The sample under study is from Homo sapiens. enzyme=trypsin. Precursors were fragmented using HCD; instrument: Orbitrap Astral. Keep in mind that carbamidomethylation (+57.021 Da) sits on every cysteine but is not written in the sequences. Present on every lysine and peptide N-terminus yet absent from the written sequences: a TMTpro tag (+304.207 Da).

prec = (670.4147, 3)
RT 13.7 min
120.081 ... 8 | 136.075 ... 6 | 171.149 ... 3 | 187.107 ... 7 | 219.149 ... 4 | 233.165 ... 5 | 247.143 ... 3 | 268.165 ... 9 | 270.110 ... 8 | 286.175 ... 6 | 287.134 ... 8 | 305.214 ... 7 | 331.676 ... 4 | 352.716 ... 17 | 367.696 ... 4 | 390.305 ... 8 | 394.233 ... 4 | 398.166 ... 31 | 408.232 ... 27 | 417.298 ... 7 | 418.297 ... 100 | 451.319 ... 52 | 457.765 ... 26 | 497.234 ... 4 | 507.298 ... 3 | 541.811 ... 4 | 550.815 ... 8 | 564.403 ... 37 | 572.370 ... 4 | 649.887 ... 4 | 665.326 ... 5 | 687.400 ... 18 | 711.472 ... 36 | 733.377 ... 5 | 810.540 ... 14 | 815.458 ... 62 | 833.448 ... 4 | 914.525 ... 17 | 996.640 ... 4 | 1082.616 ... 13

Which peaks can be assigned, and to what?
451.32 = y1 +K | 564.40 = y2 +I | 711.47 = y3 +F | 810.54 = y4 +V | 996.64 = y6 +SV | 418.30 = b1 +I | 572.37 = b3 +PG | 687.40 = b4 +D | 815.46 = b5 +Q | 914.53 = b6 +V | 1082.62 = b8-H2O | 390.31 = a1 | 187.11 = internal VS | 219.15 = internal VF-CO | 247.14 = internal VF | 268.17 = internal VVS-H2O | 270.11 = internal PGD | 286.18 = internal VVS | 398.17 = internal PGDQ | 497.23 = internal PGDQV | 120.08 = immonium F | 305.21 = cleaved tag

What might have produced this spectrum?
IPGDQVVSVVFIK
Match probability: 0.99

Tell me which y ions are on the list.
y1, y2, y3, y4 and y6.

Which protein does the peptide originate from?
Basement membrane-specific heparan sulfate proteoglycan core protein (HSPG2, P98160), residues 126 to 138.